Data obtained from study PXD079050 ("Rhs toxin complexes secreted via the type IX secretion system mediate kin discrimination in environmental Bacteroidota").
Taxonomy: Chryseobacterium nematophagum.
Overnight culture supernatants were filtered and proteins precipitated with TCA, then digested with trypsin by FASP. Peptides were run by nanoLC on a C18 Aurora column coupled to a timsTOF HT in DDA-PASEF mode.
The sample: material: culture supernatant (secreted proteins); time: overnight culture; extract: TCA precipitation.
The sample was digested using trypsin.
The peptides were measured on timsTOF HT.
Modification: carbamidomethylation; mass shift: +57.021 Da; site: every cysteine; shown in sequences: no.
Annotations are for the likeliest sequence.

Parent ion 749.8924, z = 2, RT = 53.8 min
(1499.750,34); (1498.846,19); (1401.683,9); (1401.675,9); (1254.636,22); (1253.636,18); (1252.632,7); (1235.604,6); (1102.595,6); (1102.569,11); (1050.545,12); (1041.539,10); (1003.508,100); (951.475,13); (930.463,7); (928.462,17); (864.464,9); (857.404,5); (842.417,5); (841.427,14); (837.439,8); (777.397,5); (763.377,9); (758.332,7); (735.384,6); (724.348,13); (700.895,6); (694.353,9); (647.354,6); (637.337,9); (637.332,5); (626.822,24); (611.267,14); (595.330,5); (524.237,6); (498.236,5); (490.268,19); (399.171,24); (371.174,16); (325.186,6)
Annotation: {"325.19": "internal-PNI", "490.27": "y4", "626.82": "y11 2+", "637.34": "y5", "694.35": "y6", "841.43": "y7", "864.46": "y8-CH4SO", "928.46": "y8", "1041.54": "y9", "1235.60": "y11-NH3", "1252.63": "y11"}
Plausible peptides:
#1 FVPNISFGFPVM[Oxidation]K (confidence 99%)
Modified residues: oxidation on M12
Elemental formula: C73H107N15O17S
Error: +0.8 ppm
Bonds covered: 7 of 12
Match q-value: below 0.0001
Source protein: Ribulose-phosphate 3-epimerase (rpe, A0A3M7LD02)
Position in protein: 42-54
Species: Chryseobacterium nematophagum
Residues whose order the peaks leave open: F1-V2, P3-N4, P10-K13
Probable co-eluting peptide: VM[Oxidation]GFVNILSFDDK (2+), giving y4 524.24, y5 611.27, y6 724.35, b7 777.40, y7 837.44, y8 951.48, y9 1050.55, y11 1254.64, y12 1401.68